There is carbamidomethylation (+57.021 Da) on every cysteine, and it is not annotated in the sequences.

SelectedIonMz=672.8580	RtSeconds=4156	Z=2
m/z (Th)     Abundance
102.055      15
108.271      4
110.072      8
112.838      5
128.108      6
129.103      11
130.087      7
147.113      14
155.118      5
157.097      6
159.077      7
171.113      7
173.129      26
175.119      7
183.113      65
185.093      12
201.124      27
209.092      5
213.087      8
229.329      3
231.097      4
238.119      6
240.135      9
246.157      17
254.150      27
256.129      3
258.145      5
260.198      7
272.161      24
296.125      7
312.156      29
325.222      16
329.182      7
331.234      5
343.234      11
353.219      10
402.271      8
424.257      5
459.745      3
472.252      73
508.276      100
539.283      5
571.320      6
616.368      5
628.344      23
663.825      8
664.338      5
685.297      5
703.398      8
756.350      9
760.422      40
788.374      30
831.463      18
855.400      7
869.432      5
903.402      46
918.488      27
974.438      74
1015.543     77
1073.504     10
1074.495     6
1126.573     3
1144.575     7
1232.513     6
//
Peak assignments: 508.276: y_11^2; 1015.543: y_11; 183.113: b_2-H2O; 760.422: y_8; 312.156: b_3-H2O; 201.124: b_2; 918.488: y_10; 173.129: a_2; 831.463: y_9; 102.055: imm E; 147.113: y_1; 185.093: internal-PS; 129.103: y_1-H2O; 213.087: internal-TE-H2O; 402.271: y_4; 703.398: y_7; 1144.575: y_12; 171.113: internal-VA; 130.087: y_1-NH3; 159.077: internal-SA; 260.198: y_2; 238.119: internal-PSA-H2O; 157.097: internal-PS-CO; 664.338: precursor-NH3^2; 331.234: y_3; 616.368: y_6; 231.097: internal-TE; 459.745: y_10^2; 256.129: internal-PSA; 1126.573: y_12-H2O
Rank 1: VTEPSAGSDVAAIK (confidence 0.99)
Chemical formula: C57H97N15O22; Error: +6.1 ppm; Intensity explained: 53%; Backbone bonds with an ion: 11 of 13; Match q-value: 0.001; Source protein: Medium-chain specific acyl-CoA dehydrogenase, mitochondrial (Acadm, P45952); Location: 160-173; Neutral mass: 1343.701 Da; Termini: one end was not made by the enzyme

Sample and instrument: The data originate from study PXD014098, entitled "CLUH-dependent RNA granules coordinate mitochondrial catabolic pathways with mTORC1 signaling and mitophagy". The sample derives from Mus musculus. Sample details: material: primary hepatocytes; genotype: liver-specific Cluh knockout. Protein cleavage by trypsin. Fragment spectra were generated by HCD and measured on Q Exactive.